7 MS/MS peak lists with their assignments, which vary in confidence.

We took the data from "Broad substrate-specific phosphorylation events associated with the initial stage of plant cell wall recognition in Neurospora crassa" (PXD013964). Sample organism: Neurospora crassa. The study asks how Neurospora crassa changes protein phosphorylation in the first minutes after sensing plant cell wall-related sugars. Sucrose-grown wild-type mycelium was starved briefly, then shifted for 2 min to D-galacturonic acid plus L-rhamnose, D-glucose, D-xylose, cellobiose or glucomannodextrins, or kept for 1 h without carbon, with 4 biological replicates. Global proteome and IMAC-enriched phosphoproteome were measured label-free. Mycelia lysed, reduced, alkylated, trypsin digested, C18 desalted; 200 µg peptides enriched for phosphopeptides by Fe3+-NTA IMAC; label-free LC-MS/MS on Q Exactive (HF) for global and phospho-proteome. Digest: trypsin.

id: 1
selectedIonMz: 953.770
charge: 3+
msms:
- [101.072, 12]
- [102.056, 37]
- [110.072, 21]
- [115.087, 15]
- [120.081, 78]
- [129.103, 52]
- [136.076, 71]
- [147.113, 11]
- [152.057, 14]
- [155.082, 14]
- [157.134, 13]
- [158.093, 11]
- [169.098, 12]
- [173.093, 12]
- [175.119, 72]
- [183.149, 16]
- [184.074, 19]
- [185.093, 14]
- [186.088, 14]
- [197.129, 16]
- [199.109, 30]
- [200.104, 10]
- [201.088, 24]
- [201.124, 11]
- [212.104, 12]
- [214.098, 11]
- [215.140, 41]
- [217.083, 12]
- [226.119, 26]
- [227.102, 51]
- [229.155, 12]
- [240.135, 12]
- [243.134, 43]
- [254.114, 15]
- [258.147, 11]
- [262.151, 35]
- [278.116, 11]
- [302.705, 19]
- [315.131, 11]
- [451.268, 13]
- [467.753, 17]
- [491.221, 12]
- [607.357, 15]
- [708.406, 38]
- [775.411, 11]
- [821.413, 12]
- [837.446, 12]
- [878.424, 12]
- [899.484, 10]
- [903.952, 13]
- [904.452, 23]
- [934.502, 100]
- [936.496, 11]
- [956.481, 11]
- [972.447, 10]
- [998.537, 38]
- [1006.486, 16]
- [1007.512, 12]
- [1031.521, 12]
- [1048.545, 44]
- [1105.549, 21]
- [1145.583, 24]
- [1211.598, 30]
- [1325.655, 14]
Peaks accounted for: [(175.12, "y1 +R"), (451.27, "y3 +LY"), (607.36, "y5 +GV"), (708.41, "y6 +T"), (837.45, "y7 +E"), (934.50, "y8 +P"), (467.75, "y8 2+"), (1048.55, "y9 +N"), (1211.60, "y10 +Y"), (243.13, "b2 +EL"), (158.09, "y1-NH3"), (1031.52, "y9-NH3"), (102.06, "a1"), (215.14, "a2"), (173.09, "int(EA-CO)"), (199.11, "int(PE-CO)"), (201.09, "int(EA)"), (212.10, "int(NP)"), (217.08, "int(ES)"), (227.10, "int(PE)"), (240.14, "int(TGV-H2O)"), (258.15, "int(TGV)"), (278.12, "int(YN)"), (110.07, "H immonium"), (136.08, "Y immonium")]
Putative IDs:
- ELLS[Phospho]GTHESGNEEALYNPETGVLYR with an M+1 precursor, possible, 60%
- ELLSGTHES[Phospho]GNEEALYNPETGVLYR with an M+1 precursor, unlikely, 15%
- ELLSGT[Phospho]HESGNEEALYNPETGVLYR with an M+1 precursor, unlikely, 15%
Species: Neurospora crassa

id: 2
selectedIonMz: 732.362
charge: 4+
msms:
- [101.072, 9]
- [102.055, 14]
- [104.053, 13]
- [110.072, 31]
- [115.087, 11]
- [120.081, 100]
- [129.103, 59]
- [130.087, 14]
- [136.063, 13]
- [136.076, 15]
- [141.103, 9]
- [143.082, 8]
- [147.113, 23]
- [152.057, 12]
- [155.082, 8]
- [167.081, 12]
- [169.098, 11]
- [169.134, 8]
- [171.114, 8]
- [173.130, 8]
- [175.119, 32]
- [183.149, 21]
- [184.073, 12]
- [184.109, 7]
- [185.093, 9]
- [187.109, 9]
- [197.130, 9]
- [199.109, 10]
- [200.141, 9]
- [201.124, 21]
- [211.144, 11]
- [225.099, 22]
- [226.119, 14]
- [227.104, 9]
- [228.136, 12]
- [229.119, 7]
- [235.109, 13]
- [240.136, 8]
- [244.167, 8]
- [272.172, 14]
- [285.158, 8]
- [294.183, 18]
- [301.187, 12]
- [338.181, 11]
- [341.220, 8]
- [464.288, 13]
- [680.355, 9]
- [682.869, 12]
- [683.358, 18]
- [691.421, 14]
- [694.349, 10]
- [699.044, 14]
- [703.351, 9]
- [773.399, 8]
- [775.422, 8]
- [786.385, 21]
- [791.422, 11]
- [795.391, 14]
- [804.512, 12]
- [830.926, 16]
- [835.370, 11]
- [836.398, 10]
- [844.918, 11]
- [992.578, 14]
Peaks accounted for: [(147.11, "y1 +K"), (294.18, "y2 +F"), (464.29, "y4 +GL"), (691.42, "y6 +NL"), (804.51, "y7 +L"), (992.58, "y9 +ST"), (129.10, "y1-H2O"), (130.09, "y1-NH3"), (703.35, "b14-H3PO4 2+"), (795.39, "b16-H3PO4 2+"), (835.37, "b16-H2O 2+"), (844.92, "b17-H3PO4 2+"), (285.16, "int(NLG)"), (341.22, "int(LNL)"), (104.05, "M immonium"), (120.08, "F immonium")]
Putative IDs:
- DDGPVRPSSRGPTT[Phospho]PSVM[Oxidation]STLNLGLFK with an M+1 precursor, possible, 40%
- DDGPVRPSS[Phospho]RGPTTPSVM[Oxidation]STLNLGLFK with an M+1 precursor, unlikely, 15%
- DDGPVRPS[Phospho]SRGPTTPSVM[Oxidation]STLNLGLFK with an M+1 precursor, unlikely, 15%
- DDGPVRPSSRGPT[Phospho]TPSVM[Oxidation]STLNLGLFK with an M+1 precursor, unlikely, 10%
Species: Neurospora crassa

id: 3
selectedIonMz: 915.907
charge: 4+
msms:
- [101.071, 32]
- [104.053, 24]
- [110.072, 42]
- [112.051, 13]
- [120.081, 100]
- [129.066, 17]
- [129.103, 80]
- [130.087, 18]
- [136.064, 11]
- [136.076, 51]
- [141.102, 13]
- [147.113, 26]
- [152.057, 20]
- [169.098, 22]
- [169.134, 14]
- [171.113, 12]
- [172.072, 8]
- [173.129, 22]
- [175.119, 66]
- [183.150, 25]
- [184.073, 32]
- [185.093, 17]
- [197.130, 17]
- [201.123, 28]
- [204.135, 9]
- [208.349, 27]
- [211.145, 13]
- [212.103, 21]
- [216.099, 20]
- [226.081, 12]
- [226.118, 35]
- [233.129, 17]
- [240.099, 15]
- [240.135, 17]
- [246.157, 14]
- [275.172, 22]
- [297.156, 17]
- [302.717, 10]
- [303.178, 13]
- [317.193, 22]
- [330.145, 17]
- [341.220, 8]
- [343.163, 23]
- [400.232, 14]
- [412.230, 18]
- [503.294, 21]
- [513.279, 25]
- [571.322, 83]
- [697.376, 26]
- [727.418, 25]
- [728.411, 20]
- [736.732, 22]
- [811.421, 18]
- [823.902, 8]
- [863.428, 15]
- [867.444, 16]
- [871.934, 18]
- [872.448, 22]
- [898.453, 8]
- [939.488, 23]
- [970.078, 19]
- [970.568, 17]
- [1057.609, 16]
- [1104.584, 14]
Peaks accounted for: [(175.12, "y1 +R"), (246.16, "y2 +A"), (317.19, "y3 +A"), (503.29, "y5 +SV"), (697.38, "y7 +GH"), (233.13, "y7 3+"), (811.42, "y8 +N"), (939.49, "y9 +Q"), (871.93, "y16 2+"), (343.16, "b3 +NDL"), (863.43, "y16-NH3 2+"), (101.07, "Q immonium"), (104.05, "M immonium"), (110.07, "H immonium"), (120.08, "F immonium"), (136.08, "Y immonium")]
Putative IDs:
- NDLMSHSTFSSGIMGNAS[Phospho]PYTTNNLQNGHSVAAR with an M+1 precursor, unlikely, 25%
- NDLMSHS[Phospho]TFSSGIMGNASPYTTNNLQNGHSVAAR with an M+1 precursor, unlikely, 15%
- NDLMS[Phospho]HSTFSSGIMGNASPYTTNNLQNGHSVAAR with an M+1 precursor, unlikely, 15%
- NDLMSHSTFS[Phospho]SGIMGNASPYTTNNLQNGHSVAAR with an M+1 precursor, unlikely, 10%

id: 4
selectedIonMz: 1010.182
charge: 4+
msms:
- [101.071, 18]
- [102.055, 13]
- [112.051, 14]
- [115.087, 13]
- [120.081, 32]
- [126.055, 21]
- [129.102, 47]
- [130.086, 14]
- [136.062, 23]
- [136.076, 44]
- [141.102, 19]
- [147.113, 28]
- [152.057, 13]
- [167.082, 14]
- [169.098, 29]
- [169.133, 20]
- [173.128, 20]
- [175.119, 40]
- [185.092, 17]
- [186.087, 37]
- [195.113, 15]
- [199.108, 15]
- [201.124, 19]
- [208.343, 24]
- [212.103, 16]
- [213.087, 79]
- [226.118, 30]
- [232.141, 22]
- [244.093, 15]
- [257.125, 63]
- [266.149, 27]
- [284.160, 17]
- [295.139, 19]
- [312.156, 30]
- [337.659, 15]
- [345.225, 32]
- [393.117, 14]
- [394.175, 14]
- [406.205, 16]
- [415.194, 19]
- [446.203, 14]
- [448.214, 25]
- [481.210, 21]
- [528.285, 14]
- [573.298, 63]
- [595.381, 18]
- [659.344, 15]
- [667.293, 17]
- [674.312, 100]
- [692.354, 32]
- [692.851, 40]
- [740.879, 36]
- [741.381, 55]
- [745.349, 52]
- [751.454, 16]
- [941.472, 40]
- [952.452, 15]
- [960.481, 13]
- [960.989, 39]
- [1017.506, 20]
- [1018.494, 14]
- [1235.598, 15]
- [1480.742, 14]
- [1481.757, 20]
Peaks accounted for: [(175.12, "y1 +R"), (448.21, "y4 +SGE"), (674.31, "y6 +PE"), (337.66, "y6 2+"), (745.35, "y7 +A"), (941.47, "y9 +PV"), (667.29, "y12 2+ +PQS[Phospho]"), (1235.60, "y12-H3PO4"), (312.16, "int(PDV)"), (393.12, "int(PQS[Phospho])"), (446.20, "int(PYGQ)"), (101.07, "Q immonium"), (102.06, "E immonium"), (120.08, "F immonium"), (136.08, "Y immonium")]
Putative IDs:
- YENNESYDDAIPDVPYGQQFNDQPQS[Phospho]PVAPESGER with an M+2 precursor, possible, 45%

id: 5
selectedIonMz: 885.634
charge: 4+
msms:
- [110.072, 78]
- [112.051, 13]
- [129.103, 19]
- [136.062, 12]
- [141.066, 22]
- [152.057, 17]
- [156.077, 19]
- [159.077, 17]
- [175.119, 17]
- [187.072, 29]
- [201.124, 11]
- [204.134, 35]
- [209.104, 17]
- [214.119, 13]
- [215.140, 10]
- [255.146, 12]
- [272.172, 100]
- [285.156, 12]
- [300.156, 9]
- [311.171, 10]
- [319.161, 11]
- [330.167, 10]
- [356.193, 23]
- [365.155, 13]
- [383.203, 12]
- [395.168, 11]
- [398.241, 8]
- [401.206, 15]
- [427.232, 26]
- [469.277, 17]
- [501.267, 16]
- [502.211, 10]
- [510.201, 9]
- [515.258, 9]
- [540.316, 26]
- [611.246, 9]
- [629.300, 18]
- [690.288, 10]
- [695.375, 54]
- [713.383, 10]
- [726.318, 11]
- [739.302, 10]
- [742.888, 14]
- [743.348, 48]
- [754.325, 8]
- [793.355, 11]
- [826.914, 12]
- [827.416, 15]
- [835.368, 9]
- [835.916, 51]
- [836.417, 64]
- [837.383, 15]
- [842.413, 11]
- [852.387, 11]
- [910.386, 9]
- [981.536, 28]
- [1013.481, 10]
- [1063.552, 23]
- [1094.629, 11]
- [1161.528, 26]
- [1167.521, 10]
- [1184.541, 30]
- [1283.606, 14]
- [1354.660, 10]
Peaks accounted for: [(175.12, "y1 +R"), (272.17, "y2 +P"), (515.26, "y4 +NE"), (629.30, "y5 +N"), (743.35, "y6 +N"), (842.41, "y7 +V"), (1013.48, "y9 +GN"), (1184.54, "y11 +GN"), (1283.61, "y12 +V"), (1354.66, "y13 +A"), (187.07, "b2 +AD"), (300.16, "b3 +I"), (401.21, "b4 +T"), (910.39, "b8"), (255.15, "y2-NH3"), (383.20, "y3-H2O"), (726.32, "y6-NH3"), (1167.52, "y11-NH3"), (159.08, "a2"), (330.17, "int(DIT)"), (395.17, "int(QHE)"), (110.07, "H immonium")]
Putative IDs:
- ADITDQHEQTS[Phospho]PTELDDAHAVGNGNVNNNEPR with an M+1 precursor, likely, 70%
- ADITDQHEQT[Phospho]SPTELDDAHAVGNGNVNNNEPR with an M+1 precursor, unlikely, 10%
- ADITDQHEQTSPT[Phospho]ELDDAHAVGNGNVNNNEPR with an M+1 precursor, unlikely, 5%
Species: Neurospora crassa

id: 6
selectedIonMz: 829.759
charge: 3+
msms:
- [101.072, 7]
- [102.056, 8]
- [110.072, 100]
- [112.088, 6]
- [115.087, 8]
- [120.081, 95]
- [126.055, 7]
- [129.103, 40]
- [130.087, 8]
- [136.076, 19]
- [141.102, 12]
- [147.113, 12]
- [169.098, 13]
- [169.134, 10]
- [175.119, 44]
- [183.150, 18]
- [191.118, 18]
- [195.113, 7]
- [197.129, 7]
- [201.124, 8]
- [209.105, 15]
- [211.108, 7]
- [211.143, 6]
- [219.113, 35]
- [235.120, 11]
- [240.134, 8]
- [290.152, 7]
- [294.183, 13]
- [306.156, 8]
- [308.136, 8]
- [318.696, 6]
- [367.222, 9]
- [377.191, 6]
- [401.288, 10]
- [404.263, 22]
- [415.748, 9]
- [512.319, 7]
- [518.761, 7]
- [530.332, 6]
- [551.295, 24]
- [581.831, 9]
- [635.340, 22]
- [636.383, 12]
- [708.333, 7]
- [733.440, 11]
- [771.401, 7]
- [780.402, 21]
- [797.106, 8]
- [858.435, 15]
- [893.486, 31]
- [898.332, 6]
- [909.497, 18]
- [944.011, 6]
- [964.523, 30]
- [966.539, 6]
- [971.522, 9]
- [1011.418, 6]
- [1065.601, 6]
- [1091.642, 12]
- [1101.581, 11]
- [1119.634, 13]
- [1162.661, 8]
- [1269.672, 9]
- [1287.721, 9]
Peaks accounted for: [(175.12, "y1 +R"), (404.26, "y3 +KT"), (780.40, "y6 +FND"), (893.49, "y7 +L"), (964.52, "y8 +A"), (1101.58, "y9 +H"), (551.30, "y9 2+"), (1269.67, "y11 +PA"), (635.34, "y11 2+"), (219.11, "b2 +FA"), (290.15, "b3 +A"), (909.50, "b9-H3PO4"), (1119.63, "b11-H3PO4"), (1287.72, "b13-H3PO4"), (191.12, "a2"), (141.10, "int(AP-CO)"), (169.10, "int(AP)"), (183.15, "int(PL-CO)"), (209.11, "int(AH)"), (211.14, "int(PL)"), (240.13, "int(AAP)"), (306.16, "int(PAH)"), (377.19, "int(PAHA)"), (110.07, "H immonium"), (112.09, "R-NH3 immonium"), (120.08, "F immonium")]
Putative IDs:
- FAAPSRPLS[Phospho]PLPAHALFNDKTR with an M+1 precursor, likely, 75%
- FAAPS[Phospho]RPLSPLPAHALFNDKTR with an M+1 precursor, unlikely, 15%
Species: Neurospora crassa

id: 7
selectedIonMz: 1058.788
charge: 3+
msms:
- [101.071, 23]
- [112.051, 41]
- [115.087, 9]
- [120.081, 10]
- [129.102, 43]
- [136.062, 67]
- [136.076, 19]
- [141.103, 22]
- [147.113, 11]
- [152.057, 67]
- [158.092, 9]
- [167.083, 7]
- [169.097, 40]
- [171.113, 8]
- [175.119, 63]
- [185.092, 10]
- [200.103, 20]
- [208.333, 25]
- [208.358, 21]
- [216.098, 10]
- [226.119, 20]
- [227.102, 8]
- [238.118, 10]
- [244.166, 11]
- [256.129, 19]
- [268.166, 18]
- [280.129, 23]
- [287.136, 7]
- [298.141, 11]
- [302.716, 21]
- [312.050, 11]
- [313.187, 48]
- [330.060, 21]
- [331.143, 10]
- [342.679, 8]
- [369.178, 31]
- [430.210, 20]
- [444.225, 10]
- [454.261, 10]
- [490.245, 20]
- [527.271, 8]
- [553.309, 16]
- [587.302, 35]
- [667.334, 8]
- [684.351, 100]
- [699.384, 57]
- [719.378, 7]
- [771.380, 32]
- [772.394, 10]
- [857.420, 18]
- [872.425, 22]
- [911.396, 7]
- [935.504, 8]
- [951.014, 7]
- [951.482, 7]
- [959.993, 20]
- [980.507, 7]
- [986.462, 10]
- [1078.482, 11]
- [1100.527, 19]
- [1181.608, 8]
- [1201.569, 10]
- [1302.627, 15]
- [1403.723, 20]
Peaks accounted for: [(175.12, "y1 +R"), (490.25, "y4 +PSM"), (587.30, "y5 +P"), (684.35, "y6 +P"), (342.68, "y6 2+"), (771.38, "y7 +S"), (872.43, "y8 +T"), (986.46, "y9 +N"), (1100.53, "y10 +N"), (1201.57, "y11 +T"), (1302.63, "y12 +T"), (129.10, "b2 2+ +KK"), (158.09, "y1-NH3"), (667.33, "y6-NH3"), (101.07, "Q immonium"), (136.08, "Y immonium")]
Putative IDs:
- KKSIS[Phospho]DLSEDSYAQS[Phospho]ATTNNTSPPPSMR with an M+2 precursor, unlikely, 10%
- KKS[Phospho]ISDLSEDSYAQS[Phospho]ATTNNTSPPPSMR with an M+2 precursor, unlikely, 10%
- KKSISDLS[Phospho]EDSYAQS[Phospho]ATTNNTSPPPSMR with an M+2 precursor, unlikely, 10%
- KKSISDLSEDS[Phospho]YAQS[Phospho]ATTNNTSPPPSMR with an M+2 precursor, unlikely, 5%